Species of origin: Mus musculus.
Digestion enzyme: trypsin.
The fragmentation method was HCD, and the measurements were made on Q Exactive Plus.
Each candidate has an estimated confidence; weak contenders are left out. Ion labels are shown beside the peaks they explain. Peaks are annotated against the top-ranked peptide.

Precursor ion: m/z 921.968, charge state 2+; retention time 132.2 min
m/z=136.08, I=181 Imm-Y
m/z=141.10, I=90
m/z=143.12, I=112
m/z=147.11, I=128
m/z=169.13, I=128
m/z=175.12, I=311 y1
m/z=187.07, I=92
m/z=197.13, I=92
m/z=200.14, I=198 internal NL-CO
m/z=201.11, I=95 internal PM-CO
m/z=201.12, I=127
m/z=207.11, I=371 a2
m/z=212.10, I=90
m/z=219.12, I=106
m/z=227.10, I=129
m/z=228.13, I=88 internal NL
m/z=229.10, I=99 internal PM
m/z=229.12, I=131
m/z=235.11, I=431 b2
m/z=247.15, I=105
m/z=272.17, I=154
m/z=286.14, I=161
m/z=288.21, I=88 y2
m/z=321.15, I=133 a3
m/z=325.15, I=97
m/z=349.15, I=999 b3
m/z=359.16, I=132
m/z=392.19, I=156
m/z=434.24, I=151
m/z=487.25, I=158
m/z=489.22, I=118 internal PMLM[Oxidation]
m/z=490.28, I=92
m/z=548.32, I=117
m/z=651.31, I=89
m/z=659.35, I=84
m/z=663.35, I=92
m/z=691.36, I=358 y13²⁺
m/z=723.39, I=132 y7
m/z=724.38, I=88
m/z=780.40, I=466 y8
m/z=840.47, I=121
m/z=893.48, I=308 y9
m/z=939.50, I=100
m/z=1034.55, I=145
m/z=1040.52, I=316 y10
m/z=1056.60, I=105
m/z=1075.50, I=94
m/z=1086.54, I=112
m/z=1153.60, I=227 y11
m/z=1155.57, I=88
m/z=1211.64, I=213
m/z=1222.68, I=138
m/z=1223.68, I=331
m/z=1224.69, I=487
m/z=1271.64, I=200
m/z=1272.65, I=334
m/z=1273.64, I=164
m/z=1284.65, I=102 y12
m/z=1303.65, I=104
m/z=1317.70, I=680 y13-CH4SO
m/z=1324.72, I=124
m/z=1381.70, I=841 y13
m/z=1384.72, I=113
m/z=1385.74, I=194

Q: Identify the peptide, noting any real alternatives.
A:
1. SFNLPMLM[Oxidation]LGGGGYTIR - 99%

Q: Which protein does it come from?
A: Histone deacetylase 1 (Hdac1, O09106), residues 290 to 306.